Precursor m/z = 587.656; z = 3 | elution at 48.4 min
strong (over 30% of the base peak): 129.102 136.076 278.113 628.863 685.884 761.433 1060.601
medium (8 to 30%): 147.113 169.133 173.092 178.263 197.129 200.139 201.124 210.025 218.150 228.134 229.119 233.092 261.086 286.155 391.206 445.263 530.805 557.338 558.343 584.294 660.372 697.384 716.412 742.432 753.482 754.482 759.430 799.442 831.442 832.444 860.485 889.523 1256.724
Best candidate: YNINPVSLTVGKQEAK
Reliability: 99%
PTMs: none | Theoretical neutral mass: 1759.9468 Da | Backbone bonds with an ion: 10 of 15 | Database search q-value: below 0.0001 | Protein match: Alpha-aminoadipic semialdehyde synthase, mitochondrial (Aass, Q99K67) | Residues: 524-539 | Protein's organism: Mus musculus | Precursor neutral mass: 1759.946 Da | Order not shown by the fragments: P5-V6, S7-L8, G11-E14
Identified fragments: y1-H2O+ (129.102), immonium Y (136.076), y1+ (147.113), int(PV-CO) (169.133), int(PV) (197.129), y2-H2O+ (200.139), y2-NH3+ (201.124), y2+ (218.150), int(NI) (228.134), b2-NH3+ (261.086), b2+ (278.113), y10++ (530.805), y12++ (628.863), y6+ (660.372), y13++ (685.884), y14++ (742.432), y7+ (759.430), y15++ (799.442), y8+ (860.485), y10+ (1060.601), y12+ (1256.724)

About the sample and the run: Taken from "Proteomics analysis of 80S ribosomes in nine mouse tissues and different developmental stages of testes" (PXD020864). The analysed material came from Mus musculus. Conditions of this sample: material: kidney; time: adult; extract: 80S ribosome (monosome) proteins. Cleavage enzyme: trypsin. How were the spectra acquired? On Orbitrap Fusion Lumos, using HCD.